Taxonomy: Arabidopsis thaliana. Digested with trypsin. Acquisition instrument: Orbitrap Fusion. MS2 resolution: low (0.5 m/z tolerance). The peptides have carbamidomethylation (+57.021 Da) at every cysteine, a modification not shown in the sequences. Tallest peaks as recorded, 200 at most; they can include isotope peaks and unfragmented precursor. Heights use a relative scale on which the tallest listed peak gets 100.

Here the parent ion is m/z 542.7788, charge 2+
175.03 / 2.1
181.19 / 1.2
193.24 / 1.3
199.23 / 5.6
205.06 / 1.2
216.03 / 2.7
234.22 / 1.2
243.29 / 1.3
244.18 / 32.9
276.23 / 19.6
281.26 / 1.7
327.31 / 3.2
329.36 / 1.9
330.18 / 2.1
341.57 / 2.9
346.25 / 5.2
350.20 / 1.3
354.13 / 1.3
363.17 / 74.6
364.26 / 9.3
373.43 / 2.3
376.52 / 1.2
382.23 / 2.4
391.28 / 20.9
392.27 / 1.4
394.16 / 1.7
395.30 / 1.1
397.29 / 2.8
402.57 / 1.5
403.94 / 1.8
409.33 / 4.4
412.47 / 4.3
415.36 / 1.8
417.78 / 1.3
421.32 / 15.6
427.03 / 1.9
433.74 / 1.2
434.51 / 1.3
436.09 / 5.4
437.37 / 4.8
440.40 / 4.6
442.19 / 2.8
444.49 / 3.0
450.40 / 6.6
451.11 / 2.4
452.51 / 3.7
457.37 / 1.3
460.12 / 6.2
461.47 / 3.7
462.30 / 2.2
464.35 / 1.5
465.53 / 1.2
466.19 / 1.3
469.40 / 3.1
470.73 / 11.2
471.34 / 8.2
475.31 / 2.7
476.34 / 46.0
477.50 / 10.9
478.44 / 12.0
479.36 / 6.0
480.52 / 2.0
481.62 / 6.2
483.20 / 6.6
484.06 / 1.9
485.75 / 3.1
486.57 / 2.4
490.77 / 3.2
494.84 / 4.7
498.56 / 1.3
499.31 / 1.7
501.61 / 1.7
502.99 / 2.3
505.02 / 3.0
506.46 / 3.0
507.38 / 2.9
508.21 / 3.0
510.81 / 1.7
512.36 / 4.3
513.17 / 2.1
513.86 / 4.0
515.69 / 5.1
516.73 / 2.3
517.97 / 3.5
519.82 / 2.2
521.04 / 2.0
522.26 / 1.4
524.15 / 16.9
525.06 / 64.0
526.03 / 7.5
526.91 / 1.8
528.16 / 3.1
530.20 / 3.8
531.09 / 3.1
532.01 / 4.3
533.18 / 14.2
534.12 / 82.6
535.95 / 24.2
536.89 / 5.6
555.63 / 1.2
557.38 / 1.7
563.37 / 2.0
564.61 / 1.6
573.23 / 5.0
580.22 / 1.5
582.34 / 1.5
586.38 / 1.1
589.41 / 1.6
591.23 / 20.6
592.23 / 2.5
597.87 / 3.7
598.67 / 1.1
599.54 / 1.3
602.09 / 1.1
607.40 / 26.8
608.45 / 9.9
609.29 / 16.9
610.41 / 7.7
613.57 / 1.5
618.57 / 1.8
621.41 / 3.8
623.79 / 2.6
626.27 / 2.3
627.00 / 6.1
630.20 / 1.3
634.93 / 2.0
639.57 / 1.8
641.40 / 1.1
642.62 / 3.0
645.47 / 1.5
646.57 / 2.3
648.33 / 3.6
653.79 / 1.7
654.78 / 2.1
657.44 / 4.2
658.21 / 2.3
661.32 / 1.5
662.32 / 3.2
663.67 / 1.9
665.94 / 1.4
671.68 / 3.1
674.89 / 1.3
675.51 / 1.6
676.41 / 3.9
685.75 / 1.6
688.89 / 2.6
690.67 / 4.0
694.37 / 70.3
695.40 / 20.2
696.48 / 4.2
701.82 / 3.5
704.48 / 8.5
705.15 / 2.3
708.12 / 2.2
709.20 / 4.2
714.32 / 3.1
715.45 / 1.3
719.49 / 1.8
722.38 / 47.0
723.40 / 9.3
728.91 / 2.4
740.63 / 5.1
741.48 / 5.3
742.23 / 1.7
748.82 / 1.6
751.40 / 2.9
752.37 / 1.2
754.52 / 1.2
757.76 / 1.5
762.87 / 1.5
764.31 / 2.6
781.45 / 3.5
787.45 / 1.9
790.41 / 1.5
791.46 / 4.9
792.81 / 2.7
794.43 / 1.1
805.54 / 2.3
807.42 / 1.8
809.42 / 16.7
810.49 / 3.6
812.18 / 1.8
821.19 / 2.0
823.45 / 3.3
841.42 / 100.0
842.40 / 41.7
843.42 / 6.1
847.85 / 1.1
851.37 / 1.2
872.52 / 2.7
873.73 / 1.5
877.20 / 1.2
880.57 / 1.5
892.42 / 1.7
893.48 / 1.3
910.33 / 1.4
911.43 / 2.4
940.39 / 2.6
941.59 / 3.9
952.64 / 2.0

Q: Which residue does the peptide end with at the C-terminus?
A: Arginine, R.

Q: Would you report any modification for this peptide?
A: No reportable modification.

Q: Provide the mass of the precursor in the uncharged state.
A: Using (m/z − 1.00728) × 2, the mass is 1083.543 Da.

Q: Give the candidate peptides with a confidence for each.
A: SGVFSMISTR
Estimated probability: 0.99

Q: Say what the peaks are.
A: y2+ = 276.23; y3+ = 363.17; y4+ = 476.34; y5+ = 607.40; y6+ = 694.37; y7+ = 841.42; y7++ = 421.32; y8++ = 470.73; b3+ = 244.18; b4+ = 391.28; b6+ = 609.29; b7+ = 722.38; b8+ = 809.42; y3-NH3+ = 346.25; y6-H2O+ = 676.41; y7-H2O+ = 823.45; b6-H2O+ = 591.23; b7-H2O+ = 704.48; b8-H2O+ = 791.46; parent-H2O++ = 534.12; y3+ iso1 = 364.26; b4+ iso1 = 392.27; y4+ iso1 = 477.50; b6-H2O+ iso1 = 592.23; y5+ iso1 = 608.45; b6+ iso1 = 610.41; y6+ iso1 = 695.40; b7+ iso1 = 723.40; b8+ iso1 = 810.49; y7+ iso1 = 842.40

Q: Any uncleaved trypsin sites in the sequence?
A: No, none.

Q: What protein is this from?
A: MACPF domain-containing protein NSL1 (NSL1, Q9SGN6), residues 514 to 523 (other genes whose proteins hold it: 1).